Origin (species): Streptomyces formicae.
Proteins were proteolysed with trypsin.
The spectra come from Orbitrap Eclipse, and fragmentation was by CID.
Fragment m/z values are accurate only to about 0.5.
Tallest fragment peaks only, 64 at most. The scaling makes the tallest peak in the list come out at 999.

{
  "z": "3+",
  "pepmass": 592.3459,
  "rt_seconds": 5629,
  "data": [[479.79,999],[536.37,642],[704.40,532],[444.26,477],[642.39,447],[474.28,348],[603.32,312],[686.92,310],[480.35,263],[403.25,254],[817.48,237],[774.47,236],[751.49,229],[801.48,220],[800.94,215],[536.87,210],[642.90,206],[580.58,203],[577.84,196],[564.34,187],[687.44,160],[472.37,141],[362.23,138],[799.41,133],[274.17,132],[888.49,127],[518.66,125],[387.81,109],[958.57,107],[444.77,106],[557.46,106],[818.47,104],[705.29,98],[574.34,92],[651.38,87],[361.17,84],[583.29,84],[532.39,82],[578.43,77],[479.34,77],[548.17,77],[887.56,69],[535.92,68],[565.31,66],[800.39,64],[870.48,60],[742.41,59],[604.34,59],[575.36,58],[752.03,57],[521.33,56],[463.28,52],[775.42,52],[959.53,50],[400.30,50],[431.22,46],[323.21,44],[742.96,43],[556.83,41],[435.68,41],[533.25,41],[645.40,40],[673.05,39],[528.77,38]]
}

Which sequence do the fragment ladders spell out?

With m/z 592.3459 and charge 3+, the precursor has a neutral mass of 1774.016 Da.

The y series is read from the C-terminus and starts from water plus a proton (19.018):
y2 274.17: +255.15 = a gap consistent with R + V
y3 403.25: +129.08 = E
y4 474.28: +71.03 = A
y5 603.32: +129.04 = E
y6 704.40: +101.08 = T
y7 817.48: +113.08 = L/I
y8 888.49: +71.01 = A
Remaining mass between the last y ion and MH+: 886.53 = an open gap

Starting from a proton (1.007), the b series reads from the N-terminus:
b2 532.39: +531.38 = a gap consistent with A + R, or L/I + N, or Q + V, after taking off the terminal +304.21
b3 645.40: +113.01 = L/I
b4 774.47: +129.07 = E
b5 887.56: +113.09 = L/I
b6 958.57: +71.01 = A

The steps fix [gap 531.38]LELALTEAE[gap 255.15], where a mass stands for residues that they leave open. L is written for L/I.

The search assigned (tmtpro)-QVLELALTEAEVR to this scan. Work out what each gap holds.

The gap of 531.38 is (tmtpro)-QV, calculated 531.334.
The gap of 255.15 is VR, calculated 255.170.
Its calculated mass is 1774.016 Da, and the precursor gives 1774.016.

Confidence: very strong
Labelled peaks:
479.79: b6++
536.37: b7++
704.40: y6
642.39: b9-H2O++
474.28: y4
603.32: y5
686.92: b10++
403.25: y3
817.48: y7
774.47: b4
751.49: b11++
800.94: b12++
577.84: b8-H2O++
799.41: y7-H2O
274.17: y2
888.49: y8
958.57: b6
444.77: y8++
818.47: y7 M+1
705.29: y6 M+1
651.38: b9++
532.39: b2
887.56: b5
742.41: b11-H2O++
604.34: y5 M+1
775.42: b4 M+1
959.53: b6 M+1
556.83: y10-H2O++
645.40: b3